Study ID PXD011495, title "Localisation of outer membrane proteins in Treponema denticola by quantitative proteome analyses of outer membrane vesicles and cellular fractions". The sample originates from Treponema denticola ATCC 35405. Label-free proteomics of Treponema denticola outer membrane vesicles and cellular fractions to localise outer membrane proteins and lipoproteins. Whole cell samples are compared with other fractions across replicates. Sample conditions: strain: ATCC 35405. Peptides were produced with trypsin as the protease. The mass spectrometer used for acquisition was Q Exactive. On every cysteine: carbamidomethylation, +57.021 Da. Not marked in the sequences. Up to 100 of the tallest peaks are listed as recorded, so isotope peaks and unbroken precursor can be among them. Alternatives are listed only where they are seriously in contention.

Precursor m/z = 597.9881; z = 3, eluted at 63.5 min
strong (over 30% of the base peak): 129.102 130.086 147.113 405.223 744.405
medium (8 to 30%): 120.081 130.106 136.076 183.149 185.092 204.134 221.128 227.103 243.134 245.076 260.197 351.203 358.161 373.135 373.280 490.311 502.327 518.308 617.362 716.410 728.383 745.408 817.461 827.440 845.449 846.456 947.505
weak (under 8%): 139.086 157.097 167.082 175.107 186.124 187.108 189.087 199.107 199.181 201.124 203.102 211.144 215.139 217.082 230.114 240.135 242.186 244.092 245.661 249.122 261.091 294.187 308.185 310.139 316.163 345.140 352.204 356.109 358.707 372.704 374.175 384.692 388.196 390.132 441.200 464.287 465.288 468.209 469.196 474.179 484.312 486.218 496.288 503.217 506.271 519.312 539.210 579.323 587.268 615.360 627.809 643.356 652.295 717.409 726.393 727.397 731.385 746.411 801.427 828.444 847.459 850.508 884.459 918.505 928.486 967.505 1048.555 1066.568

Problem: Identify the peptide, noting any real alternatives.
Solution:
#1 TFRLPETTTQDELLK (0.99)

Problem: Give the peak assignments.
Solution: 147.113 y1 +K, 260.197 y2 +L, 373.280 y3 +L, 502.327 y4 +E, 846.456 y7 +TQD, 947.505 y8 +T, 1048.555 y9 +T, 249.122 b2 +TF, 405.223 b3 +R, 518.308 b4 +L, 615.360 b5 +P, 308.185 b5++, 744.405 b6 +E, 372.704 b6++, 845.449 b7 +T, 129.102 y1-H2O, 130.086 y1-NH3, 242.186 y2-H2O, 484.312 y4-H2O, 728.383 y6-NH3, 388.196 b3-NH3, 726.393 b6-H2O, 827.440 b7-H2O, 928.486 b8-H2O, 221.128 a2, 490.311 a4, 716.410 a6, 817.461 a7, 175.107 internal-TT-CO, 183.149 internal-LP-CO, 185.092 internal-TT-H2O, 199.107 internal-PE-CO, 203.102 internal-TT, 211.144 internal-LP, 215.139 internal-EL-CO, 217.082 internal-DE-CO, 227.103 internal-PE, 230.114 internal-TQ, 243.134 internal-EL, 244.092 internal-QD, 245.076 internal-DE, 345.140 internal-TQD, 358.161 internal-DEL, 373.135 internal-QDE, 486.218 internal-QDEL, 496.288 internal-RLPE, 120.081 Imm-F, 130.106 y1-H2O iso1, 519.312 b4 iso1, 717.409 a6 iso1, 727.397 b6-H2O iso1, 745.408 b6 iso1, 746.411 b6 iso2, 828.444 b7-H2O iso1, 847.459 y7 iso1

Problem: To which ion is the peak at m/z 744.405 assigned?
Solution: m/z 744.405 is b6: the first 6 residues (TFRLPE), charge 1+.

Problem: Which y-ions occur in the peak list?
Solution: y1, y2, y3, y4, y7, y8 and y9.

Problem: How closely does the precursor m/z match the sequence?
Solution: Theory gives m/z 597.9878; the error is then +0.6 ppm.